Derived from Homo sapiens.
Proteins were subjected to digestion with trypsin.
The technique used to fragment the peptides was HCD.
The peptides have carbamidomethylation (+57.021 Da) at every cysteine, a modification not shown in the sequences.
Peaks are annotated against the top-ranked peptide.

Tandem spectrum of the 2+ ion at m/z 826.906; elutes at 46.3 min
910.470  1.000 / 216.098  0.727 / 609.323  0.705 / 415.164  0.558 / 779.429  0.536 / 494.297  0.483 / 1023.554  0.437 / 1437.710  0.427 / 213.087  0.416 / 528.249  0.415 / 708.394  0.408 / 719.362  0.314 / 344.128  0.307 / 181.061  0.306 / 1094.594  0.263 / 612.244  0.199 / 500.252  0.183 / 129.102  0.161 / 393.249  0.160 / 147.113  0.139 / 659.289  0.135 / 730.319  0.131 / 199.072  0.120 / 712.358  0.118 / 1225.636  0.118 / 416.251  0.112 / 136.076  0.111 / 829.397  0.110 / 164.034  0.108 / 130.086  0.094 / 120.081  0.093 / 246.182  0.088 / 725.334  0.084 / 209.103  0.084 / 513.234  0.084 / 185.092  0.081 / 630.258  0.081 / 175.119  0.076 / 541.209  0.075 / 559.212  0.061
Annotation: y1 at 147.113, y2 at 246.182, y3 at 393.249, y4 at 494.297, y5 at 609.323, y6 at 708.394, y7 at 779.429, y8 at 910.470, y9 at 1023.554, y10 at 1094.594, y11 at 1225.636, y13 at 1437.710, y13(2+) at 719.362, b2 at 216.098, b5 at 559.212, b6 at 630.258, y1-18 at 129.102, y1-17 at 130.086, b2-17 at 199.072, b5-18 at 541.209, b6-18 at 612.244, b7-18 at 725.334, int PD-28 at 185.092, int PD at 213.087, int PDM at 344.128, int PDMA at 415.164, int PDMAI at 528.249, int PDMAIM at 659.289, imm(F) at 120.081
Sequence: SQPDMAIMAVN[Deamidated]TFVK
Confidence: confident
Other possibilities: nothing close
Modifications: deamidation on N11
Molecular formula: C72H117N17O23S2
Matched intensity: 86%
Bond coverage: 12 of 14
Source protein: AP-1 complex subunit beta-1 (AP1B1, Q10567)
Neutral mass: 1651.797 Da